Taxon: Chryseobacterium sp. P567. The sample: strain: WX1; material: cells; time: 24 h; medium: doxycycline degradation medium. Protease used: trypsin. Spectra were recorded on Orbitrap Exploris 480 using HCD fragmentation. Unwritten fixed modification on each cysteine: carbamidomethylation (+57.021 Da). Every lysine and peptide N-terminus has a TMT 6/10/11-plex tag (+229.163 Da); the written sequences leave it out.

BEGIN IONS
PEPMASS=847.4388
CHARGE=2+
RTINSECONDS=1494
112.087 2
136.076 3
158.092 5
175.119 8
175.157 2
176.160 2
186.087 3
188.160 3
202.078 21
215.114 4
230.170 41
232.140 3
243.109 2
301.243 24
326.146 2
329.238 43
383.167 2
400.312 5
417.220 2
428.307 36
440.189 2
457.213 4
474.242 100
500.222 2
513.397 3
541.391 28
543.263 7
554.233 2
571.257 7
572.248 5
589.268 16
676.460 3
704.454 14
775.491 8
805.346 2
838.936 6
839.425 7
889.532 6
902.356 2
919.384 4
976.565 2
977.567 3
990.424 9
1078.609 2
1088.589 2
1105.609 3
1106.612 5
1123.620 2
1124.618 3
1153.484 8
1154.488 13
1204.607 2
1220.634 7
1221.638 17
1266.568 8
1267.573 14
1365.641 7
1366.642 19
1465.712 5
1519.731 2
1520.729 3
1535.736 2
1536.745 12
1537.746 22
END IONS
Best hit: VVLYANSEN(+0.98)GGQGR
P(correct): 0.99
Calculated monoisotopic mass: 1692.8634 Da; Intensity explained: 68%; Cleavages seen: 12 of 13; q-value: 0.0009
Peak annotations:
m/z 175.119: y1+
m/z 232.140: y2+
m/z 417.220: y4+
m/z 474.242: y5+
m/z 589.268: y6+
m/z 805.346: y8+
m/z 919.384: y9+
m/z 990.424: y10+
m/z 1153.484: y11+
m/z 1266.568: y12+
m/z 1365.641: y13+
m/z 329.238: b1+
m/z 428.307: b2+
m/z 541.391: b3+
m/z 704.454: b4+
m/z 775.491: b5+
m/z 889.532: b6+
m/z 976.565: b7+
m/z 1105.609: b8+
m/z 1220.634: b9+
m/z 158.092: y1-NH3+
m/z 215.114: y2-NH3+
m/z 457.213: y5-NH3+
m/z 902.356: y9-NH3+
m/z 1088.589: b8-NH3+
m/z 301.243: a1+
m/z 400.312: a2+
m/z 513.397: a3+
m/z 676.460: a4+
m/z 186.087: internal-AN
m/z 243.109: internal-GGQ
m/z 112.087: R-NH3 immonium
m/z 136.076: Y immonium
m/z 230.170: tag ion